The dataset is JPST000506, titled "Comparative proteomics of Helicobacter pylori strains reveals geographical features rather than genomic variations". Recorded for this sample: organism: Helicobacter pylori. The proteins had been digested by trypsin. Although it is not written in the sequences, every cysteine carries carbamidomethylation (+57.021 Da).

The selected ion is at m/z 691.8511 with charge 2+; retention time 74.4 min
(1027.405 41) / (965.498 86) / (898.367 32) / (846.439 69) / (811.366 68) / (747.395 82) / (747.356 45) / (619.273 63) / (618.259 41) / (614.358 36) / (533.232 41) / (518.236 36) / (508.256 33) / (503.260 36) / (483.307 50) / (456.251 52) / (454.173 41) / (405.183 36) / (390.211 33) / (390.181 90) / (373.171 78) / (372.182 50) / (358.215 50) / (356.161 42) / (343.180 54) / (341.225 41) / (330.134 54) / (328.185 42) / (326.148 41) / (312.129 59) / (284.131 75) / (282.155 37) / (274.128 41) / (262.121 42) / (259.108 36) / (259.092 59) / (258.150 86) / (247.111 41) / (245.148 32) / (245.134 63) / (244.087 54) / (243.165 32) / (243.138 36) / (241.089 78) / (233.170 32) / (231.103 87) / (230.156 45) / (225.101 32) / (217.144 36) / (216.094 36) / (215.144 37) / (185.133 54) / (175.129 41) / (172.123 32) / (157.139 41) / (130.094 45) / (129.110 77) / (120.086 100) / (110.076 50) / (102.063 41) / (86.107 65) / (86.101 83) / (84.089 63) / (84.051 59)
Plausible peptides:
1) RADLSVFGFNEK (probable)
Mods: none
Chemical formula: C62H95N17O19
Theoretical neutral mass: 1381.6990 Da
Precursor error: -8.2 ppm
Intensity explained: 16%
From protein: Adenosine deaminase (HP_0267, O25046)
Residues: 370-381
Organism: Helicobacter pylori
Precursor neutral mass: 1381.688 Da
Residues whose order the peaks leave open: R1-D3, S5-G8, N10-K12
What each peak is: 390.211: y3 +NEK, 343.180: b3 +RAD, 456.251: b4 +L, 846.439: b8, 258.150: y2-H2O, 372.182: y3-H2O, 373.171: y3-NH3, 326.148: b3-NH3, 129.110: a1